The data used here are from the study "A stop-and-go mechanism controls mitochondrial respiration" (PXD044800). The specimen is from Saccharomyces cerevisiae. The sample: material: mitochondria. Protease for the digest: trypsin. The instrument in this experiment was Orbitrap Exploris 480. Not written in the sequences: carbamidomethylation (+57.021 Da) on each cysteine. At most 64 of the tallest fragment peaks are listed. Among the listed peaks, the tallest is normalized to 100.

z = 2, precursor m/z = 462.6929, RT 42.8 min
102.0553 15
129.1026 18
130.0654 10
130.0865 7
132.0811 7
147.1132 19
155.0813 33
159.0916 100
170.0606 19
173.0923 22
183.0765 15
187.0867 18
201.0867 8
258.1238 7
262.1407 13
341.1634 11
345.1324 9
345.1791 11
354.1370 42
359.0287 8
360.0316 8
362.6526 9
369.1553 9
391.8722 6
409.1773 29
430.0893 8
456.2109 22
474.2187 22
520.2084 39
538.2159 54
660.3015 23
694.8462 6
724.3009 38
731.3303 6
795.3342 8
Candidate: EAWEM[Oxidation]DK
Match confidence: 0.99
Mods: oxidation on M5
Calculated mass: 923.3695 Da
Error: +1.9 ppm
Intensity explained: 75%
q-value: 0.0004
Taxon: Saccharomyces cerevisiae
Precursor neutral mass: 923.371 Da
Peak labels: 102.0553 a1; 129.1026 y1-H2O; 130.0865 y1-NH3; 147.1132 y1; 159.0916 imm W; 173.0923 a2; 183.0765 b2-H2O; 201.0867 b2; 258.1238 internal AW; 262.1407 y2; 345.1791 y3-CH4SO; 354.1370 y5-NH3^2+; 362.6526 y5^2+; 369.1553 b3-H2O; 409.1773 y3; 474.2187 y4-CH4SO; 520.2084 y4-H2O; 538.2159 y4; 660.3015 y5-CH4SO; 724.3009 y5; 795.3342 y6